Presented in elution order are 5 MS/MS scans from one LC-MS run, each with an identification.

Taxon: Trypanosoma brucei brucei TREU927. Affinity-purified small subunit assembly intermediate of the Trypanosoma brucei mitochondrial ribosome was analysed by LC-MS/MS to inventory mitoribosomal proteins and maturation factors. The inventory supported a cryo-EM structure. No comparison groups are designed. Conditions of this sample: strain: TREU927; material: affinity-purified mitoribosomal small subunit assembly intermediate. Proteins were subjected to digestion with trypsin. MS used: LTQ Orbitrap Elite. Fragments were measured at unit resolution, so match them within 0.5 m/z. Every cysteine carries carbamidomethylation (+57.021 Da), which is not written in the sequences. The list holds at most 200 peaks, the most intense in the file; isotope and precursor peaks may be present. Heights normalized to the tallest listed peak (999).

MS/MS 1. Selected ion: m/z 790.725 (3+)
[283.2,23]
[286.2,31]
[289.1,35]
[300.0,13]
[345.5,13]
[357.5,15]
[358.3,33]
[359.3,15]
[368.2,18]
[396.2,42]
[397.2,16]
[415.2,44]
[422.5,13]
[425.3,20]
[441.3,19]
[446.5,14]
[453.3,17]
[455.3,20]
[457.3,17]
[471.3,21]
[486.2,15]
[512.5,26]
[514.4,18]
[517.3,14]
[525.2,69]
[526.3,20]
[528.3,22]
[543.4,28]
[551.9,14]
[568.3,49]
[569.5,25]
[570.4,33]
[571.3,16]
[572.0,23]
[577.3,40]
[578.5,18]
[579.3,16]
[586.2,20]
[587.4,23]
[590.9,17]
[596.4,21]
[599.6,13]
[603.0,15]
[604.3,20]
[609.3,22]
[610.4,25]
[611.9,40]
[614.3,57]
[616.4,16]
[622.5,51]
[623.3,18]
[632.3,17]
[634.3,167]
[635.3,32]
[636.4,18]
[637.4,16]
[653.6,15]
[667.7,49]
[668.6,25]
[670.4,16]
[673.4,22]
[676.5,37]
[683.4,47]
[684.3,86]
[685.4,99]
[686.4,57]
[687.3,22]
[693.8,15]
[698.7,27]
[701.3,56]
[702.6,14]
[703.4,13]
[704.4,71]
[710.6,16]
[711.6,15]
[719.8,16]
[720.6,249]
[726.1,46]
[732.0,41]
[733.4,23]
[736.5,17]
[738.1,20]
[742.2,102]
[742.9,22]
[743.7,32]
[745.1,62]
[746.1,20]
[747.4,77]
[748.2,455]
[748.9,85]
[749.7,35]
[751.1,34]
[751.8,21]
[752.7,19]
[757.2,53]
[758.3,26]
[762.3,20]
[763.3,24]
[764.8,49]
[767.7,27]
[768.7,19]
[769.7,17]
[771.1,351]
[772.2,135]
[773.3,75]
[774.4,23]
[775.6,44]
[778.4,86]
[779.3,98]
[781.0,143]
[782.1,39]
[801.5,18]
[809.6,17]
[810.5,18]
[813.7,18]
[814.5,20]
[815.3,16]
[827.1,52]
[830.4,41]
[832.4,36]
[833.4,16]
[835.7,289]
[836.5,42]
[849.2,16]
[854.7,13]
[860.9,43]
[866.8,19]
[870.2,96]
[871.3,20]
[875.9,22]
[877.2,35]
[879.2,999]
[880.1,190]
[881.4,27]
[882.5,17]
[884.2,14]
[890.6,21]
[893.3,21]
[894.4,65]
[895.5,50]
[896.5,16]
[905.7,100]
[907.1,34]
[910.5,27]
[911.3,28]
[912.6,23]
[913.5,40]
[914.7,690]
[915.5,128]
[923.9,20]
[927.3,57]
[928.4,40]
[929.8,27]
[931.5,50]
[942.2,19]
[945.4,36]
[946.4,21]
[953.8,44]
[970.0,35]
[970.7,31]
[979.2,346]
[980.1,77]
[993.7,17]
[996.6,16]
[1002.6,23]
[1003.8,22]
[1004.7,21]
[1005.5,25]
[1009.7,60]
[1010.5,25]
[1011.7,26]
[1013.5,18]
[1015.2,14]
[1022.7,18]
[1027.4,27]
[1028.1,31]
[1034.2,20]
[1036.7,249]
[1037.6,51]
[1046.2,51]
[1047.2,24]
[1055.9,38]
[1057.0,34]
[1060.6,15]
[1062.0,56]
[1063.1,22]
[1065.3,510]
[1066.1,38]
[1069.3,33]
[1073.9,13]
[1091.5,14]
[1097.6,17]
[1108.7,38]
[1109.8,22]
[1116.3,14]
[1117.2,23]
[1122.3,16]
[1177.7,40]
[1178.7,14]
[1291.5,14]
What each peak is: y4 = 471.3 | y5 +G = 528.3 | y14 2+ = 720.6 | y15 2+ +T = 771.1 | y16 2+ +E = 835.7 | y17 2+ +S = 879.2 | y18 2+ +A = 914.7 | y19 2+ +E = 979.2 | y20 2+ +D = 1036.7 | y21 2+ +G = 1065.3 | y22 3+ +L = 748.2 | b7 = 614.3 | b8 +S = 701.3 | b9 +E = 830.4 | b10 +T = 931.5 | y17-H2O 2+ = 870.2 | y18-H2O 2+ = 905.7 | y22-H2O 3+ = 742.2
Best match: GALGDEASETPSLFSVGSHGAKPR (0.90)
Formula: C101H160N30O36; Protein: Uncharacterized protein (Tb11.01.6710, Q381S8); Position in protein: 784-807; Order taken from the database: G1-A2, P11-H19, A21-R24

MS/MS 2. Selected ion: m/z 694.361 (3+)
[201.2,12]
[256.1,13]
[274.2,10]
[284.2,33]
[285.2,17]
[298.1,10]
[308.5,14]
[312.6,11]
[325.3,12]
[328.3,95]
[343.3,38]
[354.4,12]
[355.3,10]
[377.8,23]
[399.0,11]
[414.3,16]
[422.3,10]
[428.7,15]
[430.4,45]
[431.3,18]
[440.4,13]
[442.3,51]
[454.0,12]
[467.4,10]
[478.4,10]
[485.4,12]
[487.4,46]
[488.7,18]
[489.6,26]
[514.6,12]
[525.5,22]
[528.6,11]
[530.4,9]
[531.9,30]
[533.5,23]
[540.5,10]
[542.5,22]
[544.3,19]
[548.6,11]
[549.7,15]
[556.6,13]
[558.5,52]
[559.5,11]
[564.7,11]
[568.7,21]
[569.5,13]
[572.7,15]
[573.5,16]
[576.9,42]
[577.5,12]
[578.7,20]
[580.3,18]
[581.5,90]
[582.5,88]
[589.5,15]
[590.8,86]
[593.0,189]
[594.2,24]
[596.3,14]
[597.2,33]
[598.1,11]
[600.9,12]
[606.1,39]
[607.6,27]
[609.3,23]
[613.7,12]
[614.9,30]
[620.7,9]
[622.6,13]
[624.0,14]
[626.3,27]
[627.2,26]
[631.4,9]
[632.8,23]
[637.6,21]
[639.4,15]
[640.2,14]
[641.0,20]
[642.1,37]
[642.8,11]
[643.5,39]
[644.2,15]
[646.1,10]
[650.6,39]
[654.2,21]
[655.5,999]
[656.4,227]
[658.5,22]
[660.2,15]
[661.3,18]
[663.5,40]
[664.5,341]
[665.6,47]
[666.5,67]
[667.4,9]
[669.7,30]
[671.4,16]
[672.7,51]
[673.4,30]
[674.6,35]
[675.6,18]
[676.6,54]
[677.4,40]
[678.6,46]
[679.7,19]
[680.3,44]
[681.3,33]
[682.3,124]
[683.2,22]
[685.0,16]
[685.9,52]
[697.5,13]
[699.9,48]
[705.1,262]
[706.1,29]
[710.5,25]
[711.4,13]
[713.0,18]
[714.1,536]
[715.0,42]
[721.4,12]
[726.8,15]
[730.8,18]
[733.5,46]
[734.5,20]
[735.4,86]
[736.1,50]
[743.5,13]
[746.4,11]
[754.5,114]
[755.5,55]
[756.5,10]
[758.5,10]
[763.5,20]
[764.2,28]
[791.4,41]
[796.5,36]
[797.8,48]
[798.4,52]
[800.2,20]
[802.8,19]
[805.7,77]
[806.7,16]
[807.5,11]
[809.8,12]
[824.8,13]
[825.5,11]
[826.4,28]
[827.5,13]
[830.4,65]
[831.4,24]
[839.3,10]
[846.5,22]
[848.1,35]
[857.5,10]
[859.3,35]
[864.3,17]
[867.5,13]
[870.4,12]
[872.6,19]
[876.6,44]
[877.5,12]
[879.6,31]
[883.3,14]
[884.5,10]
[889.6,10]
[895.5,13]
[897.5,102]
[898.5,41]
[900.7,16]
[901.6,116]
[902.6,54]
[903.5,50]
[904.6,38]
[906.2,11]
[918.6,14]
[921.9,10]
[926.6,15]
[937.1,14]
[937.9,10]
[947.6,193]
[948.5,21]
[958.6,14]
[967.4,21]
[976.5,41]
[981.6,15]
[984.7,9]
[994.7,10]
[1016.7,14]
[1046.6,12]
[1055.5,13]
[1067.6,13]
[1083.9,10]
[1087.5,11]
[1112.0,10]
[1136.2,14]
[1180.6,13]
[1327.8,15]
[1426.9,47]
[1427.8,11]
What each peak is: y4 = 430.4 | y5 +G = 487.4 | y6 +A = 558.5 | y7 +P = 655.5 | y7 2+ = 328.3 | y8 +V = 754.5 | y9 +F = 901.6 | y11 2+ +PW = 593.0 | y12 2+ +T = 643.5 | y14 2+ +LQ = 764.2 | b7 = 796.5 | b8 +T = 897.5 | b10 2+ +PW = 590.8 | b11 2+ +F = 664.5 | b12 +V = 1426.9 | b12 2+ = 714.1 | b15 2+ +PAG = 826.4 | b9-H2O = 976.5 | b12-H2O 2+ = 705.1 | y4 13C = 431.3 | y6 13C = 559.5 | y7 13C = 656.4 | y8 13C = 755.5 | b8 13C = 898.5 | b12 13C = 1427.8
Best match: VCAHSLQTPWFVPAGGVVR (0.99)
Formula: C95H145N27O24S; Protein: Uncharacterized protein (Tb10.70.3940, Q38BP8); Position in protein: 287-305; Order taken from the database: V1-S5, L6-Q7, P9-W10, G16-R19

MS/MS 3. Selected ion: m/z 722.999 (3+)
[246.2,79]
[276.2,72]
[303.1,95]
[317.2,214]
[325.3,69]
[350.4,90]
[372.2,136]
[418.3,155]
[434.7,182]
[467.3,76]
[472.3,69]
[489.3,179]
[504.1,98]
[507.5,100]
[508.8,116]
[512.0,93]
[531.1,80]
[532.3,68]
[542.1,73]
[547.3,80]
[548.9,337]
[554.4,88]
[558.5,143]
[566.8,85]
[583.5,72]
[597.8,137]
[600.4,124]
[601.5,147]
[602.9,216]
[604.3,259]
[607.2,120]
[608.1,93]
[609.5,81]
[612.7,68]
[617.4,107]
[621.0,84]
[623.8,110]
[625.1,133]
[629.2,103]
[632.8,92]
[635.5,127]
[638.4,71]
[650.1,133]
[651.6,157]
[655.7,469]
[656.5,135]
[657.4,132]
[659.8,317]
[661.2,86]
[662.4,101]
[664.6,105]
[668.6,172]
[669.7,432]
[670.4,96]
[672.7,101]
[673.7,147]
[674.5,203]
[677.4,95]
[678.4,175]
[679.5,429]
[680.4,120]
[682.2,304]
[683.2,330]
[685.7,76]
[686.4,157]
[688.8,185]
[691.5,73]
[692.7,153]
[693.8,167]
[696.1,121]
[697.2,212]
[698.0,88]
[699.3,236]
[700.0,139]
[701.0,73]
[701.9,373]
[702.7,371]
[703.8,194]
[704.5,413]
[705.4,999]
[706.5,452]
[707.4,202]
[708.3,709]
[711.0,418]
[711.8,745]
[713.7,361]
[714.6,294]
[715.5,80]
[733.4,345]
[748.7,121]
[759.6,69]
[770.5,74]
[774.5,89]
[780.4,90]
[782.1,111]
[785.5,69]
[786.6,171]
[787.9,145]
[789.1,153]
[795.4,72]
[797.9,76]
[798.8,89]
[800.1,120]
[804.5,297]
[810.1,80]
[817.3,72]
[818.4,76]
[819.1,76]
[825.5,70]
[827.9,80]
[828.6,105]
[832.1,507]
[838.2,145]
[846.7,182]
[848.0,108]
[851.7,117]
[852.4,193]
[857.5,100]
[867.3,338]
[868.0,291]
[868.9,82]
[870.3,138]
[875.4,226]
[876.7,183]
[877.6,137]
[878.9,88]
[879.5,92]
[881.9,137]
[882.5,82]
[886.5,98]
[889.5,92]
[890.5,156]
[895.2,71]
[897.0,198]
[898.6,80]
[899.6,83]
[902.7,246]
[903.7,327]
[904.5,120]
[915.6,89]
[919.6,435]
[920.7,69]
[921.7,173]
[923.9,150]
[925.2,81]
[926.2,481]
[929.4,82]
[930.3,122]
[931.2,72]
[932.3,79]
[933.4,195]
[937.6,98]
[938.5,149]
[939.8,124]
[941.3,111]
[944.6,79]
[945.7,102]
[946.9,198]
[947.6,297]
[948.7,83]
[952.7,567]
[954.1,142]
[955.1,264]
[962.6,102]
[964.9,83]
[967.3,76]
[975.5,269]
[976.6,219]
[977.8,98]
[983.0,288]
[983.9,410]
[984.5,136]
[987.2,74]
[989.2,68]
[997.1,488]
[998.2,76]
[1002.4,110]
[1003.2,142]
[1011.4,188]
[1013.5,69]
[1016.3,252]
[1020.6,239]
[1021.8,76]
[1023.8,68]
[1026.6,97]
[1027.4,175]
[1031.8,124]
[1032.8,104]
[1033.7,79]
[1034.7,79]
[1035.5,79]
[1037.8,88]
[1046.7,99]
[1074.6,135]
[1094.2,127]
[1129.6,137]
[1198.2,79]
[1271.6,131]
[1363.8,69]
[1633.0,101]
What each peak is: y2 +AR = 246.2 | y3 +A = 317.2 | y4 +T = 418.3 | y5 +A = 489.3 | y6 +D = 604.3 | y7 +E = 733.4 | y8 +A = 804.5 | y9 +E = 933.4 | y9 2+ = 467.3 | y16 2+ = 819.1 | y17 2+ +D = 876.7 | b3 +AAC = 303.1 | b5 +ID = 531.1 | b8 +SVT = 818.4 | b13 2+ = 682.2 | b17 2+ = 875.4 | b18 2+ +T = 926.2 | b20 2+ +AA = 997.1 | y5-NH3 = 472.3 | b9-H2O = 929.4 | b19-H2O 2+ = 952.7
Best match: AACIDSVTESISEAEDATAAR (0.90)
Formula: C86H143N25O38S; Protein: DUF4460 domain-containing protein (Tb09.160.1280, Q38FQ8); Position in protein: 137-157; Order taken from the database: A1-C3, S6-T8, E9-S12

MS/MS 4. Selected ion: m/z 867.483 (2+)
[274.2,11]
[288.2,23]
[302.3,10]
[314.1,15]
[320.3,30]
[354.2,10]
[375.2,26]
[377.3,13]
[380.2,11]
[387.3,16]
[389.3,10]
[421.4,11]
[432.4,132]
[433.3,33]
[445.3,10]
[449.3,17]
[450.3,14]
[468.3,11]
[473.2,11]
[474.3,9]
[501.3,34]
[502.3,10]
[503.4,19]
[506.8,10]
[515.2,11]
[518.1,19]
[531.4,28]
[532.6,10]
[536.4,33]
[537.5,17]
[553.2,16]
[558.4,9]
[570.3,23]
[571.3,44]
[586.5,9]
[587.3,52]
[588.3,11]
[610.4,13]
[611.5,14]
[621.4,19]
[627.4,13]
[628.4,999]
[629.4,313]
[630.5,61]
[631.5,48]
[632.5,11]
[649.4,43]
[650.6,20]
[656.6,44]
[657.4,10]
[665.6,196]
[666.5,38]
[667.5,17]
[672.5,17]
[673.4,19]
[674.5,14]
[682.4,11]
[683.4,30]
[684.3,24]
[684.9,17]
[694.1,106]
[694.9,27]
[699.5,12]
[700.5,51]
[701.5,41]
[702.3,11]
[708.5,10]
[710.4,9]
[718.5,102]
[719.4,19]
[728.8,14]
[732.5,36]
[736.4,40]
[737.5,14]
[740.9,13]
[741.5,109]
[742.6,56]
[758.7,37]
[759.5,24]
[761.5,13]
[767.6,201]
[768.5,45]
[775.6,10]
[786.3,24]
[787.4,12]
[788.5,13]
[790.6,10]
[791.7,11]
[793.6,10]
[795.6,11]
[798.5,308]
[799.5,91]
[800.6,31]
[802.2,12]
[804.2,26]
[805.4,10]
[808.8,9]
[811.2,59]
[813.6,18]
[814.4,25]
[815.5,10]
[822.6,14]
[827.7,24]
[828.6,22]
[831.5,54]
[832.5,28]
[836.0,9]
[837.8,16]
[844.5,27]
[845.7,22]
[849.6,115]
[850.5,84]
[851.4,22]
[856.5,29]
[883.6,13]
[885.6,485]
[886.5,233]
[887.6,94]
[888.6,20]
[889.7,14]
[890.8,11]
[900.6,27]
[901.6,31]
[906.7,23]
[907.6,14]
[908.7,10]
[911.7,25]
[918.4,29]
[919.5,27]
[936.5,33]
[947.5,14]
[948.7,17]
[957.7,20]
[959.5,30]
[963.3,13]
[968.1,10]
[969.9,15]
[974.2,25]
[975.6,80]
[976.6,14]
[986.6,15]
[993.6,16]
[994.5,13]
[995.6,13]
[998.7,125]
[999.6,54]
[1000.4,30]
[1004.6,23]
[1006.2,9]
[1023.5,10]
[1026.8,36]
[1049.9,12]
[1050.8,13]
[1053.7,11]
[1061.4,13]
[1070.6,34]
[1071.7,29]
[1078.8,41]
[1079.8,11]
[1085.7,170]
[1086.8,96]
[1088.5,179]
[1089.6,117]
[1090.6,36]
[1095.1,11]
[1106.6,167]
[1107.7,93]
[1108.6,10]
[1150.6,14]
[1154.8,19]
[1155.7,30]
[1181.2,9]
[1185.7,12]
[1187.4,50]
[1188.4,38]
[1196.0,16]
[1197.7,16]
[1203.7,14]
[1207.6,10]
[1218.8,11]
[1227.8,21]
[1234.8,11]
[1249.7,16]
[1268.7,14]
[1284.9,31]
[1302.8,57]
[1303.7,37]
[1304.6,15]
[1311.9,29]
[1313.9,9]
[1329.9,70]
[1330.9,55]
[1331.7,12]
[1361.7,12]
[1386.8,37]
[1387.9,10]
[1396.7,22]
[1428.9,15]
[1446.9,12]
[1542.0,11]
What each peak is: y2 +LR = 288.2 | y3 +S = 375.2 | y4 +G = 432.4 | y5 +V = 531.4 | y6 +P = 628.4 | y7 +L = 741.5 | y8 +G = 798.5 | y9 +S = 885.6 | y10 +L = 998.7 | y11 +S = 1085.7 | y13 +PF = 1329.9 | y13 2+ = 665.6 | y14 +G = 1386.8 | y14 2+ = 694.1 | y15 2+ +F = 767.6 | b6 = 649.4 | b7 +S = 736.4 | b8 +L = 849.6 | b9 +S = 936.5 | b11 +GL = 1106.6 | b13 +PV = 1302.8 | y13-H2O = 1311.9 | b7-H2O = 718.5 | b8-H2O = 831.5 | b9-H2O = 918.4 | b10-H2O = 975.6 | a3 = 320.3 | y4 13C = 433.3 | y5 13C = 532.6 | y6 13C = 629.4 | b6 13C = 650.6 | b7-H2O 13C = 719.4 | b7 13C = 737.5 | y7 13C = 742.6 | y8 13C = 799.5 | b8-H2O 13C = 832.5 | y9 13C = 886.5 | b10-H2O 13C = 976.6 | y10 13C = 999.6 | y11 13C = 1086.8 | b11 13C = 1107.7 | b13 13C = 1303.7 | y13 13C = 1330.9 | y14 13C = 1387.9
Best match: ISFGPFSLSGLPVGSLR (0.99)
Formula: C81H128N20O22; Protein: tRNA pseudouridine synthase A, putative (Tb10.70.0780, Q38AZ7); Position in protein: 550-566; Order taken from the database: I1-S2, P5-F6, L16-R17

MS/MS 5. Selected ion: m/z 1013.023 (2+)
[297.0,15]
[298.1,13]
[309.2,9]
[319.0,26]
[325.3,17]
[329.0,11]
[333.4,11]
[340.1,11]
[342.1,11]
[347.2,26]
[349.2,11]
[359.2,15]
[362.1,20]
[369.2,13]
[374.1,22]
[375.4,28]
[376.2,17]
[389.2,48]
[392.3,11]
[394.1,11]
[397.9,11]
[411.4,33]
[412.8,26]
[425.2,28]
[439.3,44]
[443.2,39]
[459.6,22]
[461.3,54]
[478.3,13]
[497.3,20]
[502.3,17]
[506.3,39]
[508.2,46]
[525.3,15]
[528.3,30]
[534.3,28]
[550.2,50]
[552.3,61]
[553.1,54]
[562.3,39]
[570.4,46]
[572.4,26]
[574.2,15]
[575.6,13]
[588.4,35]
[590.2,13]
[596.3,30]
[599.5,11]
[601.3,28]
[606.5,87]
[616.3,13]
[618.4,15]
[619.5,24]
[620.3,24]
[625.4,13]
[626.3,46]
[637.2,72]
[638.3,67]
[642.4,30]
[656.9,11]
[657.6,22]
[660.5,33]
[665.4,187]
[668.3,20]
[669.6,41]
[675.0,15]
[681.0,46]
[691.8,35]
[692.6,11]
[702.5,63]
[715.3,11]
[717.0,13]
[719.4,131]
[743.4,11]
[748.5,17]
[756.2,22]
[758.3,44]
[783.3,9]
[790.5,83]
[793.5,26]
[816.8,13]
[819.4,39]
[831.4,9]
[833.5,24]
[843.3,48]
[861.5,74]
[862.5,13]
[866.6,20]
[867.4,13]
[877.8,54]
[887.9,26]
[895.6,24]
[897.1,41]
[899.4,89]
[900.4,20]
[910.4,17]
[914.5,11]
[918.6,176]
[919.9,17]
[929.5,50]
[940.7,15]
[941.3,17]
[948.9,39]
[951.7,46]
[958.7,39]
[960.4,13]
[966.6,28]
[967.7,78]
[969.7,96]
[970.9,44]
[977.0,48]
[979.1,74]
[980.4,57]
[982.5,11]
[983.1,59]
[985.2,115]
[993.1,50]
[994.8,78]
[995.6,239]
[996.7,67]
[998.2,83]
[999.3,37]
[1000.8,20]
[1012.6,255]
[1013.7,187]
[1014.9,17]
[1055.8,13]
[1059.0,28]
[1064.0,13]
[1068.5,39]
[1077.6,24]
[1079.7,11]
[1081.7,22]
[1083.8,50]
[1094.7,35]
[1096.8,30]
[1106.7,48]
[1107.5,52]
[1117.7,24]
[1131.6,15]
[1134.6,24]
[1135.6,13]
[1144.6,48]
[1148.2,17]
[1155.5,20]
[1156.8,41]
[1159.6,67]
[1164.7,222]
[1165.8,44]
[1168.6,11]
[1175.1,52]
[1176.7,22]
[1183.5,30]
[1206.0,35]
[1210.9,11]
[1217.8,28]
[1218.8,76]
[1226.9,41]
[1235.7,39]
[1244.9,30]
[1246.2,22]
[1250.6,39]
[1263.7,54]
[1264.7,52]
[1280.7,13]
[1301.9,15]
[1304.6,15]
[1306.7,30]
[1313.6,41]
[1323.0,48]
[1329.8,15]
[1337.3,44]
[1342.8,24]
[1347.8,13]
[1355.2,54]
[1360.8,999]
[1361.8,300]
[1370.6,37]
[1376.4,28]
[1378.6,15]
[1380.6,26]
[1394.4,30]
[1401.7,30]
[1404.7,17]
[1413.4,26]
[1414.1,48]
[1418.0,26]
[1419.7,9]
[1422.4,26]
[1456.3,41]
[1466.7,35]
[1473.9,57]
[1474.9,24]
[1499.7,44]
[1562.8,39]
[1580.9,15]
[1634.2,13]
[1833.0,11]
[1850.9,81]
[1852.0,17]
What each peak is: y5 = 606.5 | y6 +L = 719.4 | y7 +A = 790.5 | y8 +Q = 918.6 | y10 +FV = 1164.7 | y11 +V = 1263.7 | y12 +P = 1360.8 | y13 +L = 1473.9 | y15 2+ +YC = 899.4 | b4 = 552.3 | b5 +L = 665.4 | b7 +PV = 861.5 | b9 +FV = 1107.5 | b10 +Q = 1235.7 | b11 +A = 1306.7 | b16 = 1850.9 | y5-H2O = 588.4 | y12-H2O = 1342.8 | b4-H2O = 534.3 | b13-NH3 = 1562.8 | a7 = 833.5 | b7 13C = 862.5 | y10 13C = 1165.8 | y11 13C = 1264.7 | y12 13C = 1361.8 | y13 13C = 1474.9 | b16 13C = 1852.0
Best match: DLYCLPVFVQALCSALR (0.99)
Formula: C91H145N23O25S2; Protein: Uncharacterized protein (Tb07.29K4.500, Q57VS5); Position in protein: 168-184; Order taken from the database: D1-L2, Y3-C4, F8-V9, C13-L16